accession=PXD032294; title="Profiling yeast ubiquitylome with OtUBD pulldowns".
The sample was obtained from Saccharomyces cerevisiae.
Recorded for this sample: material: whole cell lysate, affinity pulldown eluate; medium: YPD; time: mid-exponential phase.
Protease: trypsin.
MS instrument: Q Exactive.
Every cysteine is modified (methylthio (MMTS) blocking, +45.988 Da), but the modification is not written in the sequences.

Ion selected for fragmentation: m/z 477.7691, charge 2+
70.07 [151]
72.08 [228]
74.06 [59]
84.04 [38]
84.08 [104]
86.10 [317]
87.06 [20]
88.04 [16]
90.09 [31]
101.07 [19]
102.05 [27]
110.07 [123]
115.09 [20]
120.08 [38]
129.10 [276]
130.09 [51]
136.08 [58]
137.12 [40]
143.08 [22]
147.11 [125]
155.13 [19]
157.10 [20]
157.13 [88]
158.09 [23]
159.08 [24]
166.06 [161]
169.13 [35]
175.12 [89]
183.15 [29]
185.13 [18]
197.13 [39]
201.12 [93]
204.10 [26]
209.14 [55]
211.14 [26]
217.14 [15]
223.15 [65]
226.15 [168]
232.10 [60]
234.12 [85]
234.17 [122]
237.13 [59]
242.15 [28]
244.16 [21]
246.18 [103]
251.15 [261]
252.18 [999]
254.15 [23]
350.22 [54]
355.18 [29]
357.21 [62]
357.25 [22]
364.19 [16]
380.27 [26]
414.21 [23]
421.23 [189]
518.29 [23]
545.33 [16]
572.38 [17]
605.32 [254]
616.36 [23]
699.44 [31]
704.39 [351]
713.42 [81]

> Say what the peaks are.
immonium V at 72.08; immonium T at 74.06; immonium E-H2O at 84.04; immonium L/I at 86.10; immonium E at 102.05; immonium H at 110.07; y1-NH3 at 158.09; y1 at 175.12; a2 at 223.15; b2 at 251.15; b3 at 350.22; y7^2+ at 421.23; y4 at 518.29; y5 at 605.32; y6 at 704.39

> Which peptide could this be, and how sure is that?
1. IHVSITER (prob. 0.90)

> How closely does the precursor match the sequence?
Calc. m/z 477.7720, error -6.1 ppm.

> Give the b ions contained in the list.
b2 and b3.